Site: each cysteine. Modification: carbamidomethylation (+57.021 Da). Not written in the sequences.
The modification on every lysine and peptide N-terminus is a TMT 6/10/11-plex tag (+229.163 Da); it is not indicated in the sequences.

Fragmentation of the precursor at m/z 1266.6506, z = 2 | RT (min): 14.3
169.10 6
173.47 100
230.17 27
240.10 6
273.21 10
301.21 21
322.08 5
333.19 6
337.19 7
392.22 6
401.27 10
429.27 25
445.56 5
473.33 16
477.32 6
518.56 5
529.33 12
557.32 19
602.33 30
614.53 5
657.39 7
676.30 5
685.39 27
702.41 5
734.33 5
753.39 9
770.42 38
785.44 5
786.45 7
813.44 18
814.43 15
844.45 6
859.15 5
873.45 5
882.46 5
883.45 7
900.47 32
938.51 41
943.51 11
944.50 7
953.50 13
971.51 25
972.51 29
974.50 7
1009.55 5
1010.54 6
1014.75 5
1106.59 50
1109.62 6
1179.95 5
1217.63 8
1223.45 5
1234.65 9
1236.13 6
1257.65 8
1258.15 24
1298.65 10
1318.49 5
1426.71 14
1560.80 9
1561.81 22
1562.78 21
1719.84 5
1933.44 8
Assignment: AQQQQSAPTQ[Deamidated]QPAPAPAPATTGR
Chance of being right: 0.95
PTMs: deamidation on Q10
Calculated monoisotopic mass: 2531.2931 Da
Intensity explained: 65%
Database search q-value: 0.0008
Protein match: SANT SWI3, ADA2, N-coR and TFIIIB'' DNA-binding domain-containing protein (CTHT_0072500, G0SFX6)
Observed mass: 2531.287 Da
Order not fixed by the main ion series: P8-Q10, P12-A13, P14-A15, P16-A17, P18-T20, T21-R23
Assignments: 169.10 AP internal | 230.17 tag ion | 273.21 a1 | 301.21 b1 | 333.19 y3 | 337.19 PAPA internal | 401.27 a2 | 429.27 b2 | 529.33 a3 | 557.32 b3 | 602.33 y6 | 657.39 a4 | 685.39 b4 | 753.39 y8-NH3 | 770.42 y8 | 785.44 a5 | 813.44 b5 | 882.46 b6-H2O | 883.45 b6-NH3 | 900.47 b6 | 938.51 y10 | 943.51 a7 | 953.50 b7-H2O | 971.51 b7 | 972.51 b7 isotope | 1106.59 y12 | 1217.63 y13-NH3 | 1234.65 y13 | 1257.65 prec-H2O++ | 1258.15 prec-NH3++ | 1298.65 b10 | 1426.71 b11 | 1561.81 y16

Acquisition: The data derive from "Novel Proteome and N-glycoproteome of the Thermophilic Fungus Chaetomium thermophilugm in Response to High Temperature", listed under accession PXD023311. The biological source of the sample is Thermochaetoides thermophila. Enzyme used for proteolysis: trypsin. Mass spectrometer Q Exactive Plus, fragmentation HCD.